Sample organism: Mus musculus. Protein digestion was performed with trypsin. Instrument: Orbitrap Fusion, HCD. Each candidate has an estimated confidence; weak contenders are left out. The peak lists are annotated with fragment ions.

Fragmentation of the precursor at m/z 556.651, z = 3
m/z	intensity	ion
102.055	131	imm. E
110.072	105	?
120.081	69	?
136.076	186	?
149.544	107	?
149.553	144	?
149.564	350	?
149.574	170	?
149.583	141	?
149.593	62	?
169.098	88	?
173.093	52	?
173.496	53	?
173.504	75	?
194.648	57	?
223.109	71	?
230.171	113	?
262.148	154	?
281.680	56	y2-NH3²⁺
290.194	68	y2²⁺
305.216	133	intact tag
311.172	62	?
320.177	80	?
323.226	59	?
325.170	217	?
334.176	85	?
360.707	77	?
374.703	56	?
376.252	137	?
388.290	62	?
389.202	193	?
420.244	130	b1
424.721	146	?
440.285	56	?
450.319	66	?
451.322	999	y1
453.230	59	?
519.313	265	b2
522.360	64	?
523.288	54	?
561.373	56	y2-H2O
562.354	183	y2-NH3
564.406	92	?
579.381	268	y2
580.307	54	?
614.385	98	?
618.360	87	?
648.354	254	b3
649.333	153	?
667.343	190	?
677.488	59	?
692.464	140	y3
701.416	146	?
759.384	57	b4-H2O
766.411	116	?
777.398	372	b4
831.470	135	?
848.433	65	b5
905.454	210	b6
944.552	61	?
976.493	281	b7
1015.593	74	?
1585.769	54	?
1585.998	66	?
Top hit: (+304.21)-DVEEAGALQK(+304.21) (99%)
Chemical formula: C60[13C]14H124N14[15N]4O24
Calculated mass: 1666.9387 Da
Bond coverage: 9 of 9
Protein match: Rab proteins geranylgeranyltransferase component A 1 (Chm, Q9QXG2)
Species: Mus musculus
Measured neutral mass: 1666.931 Da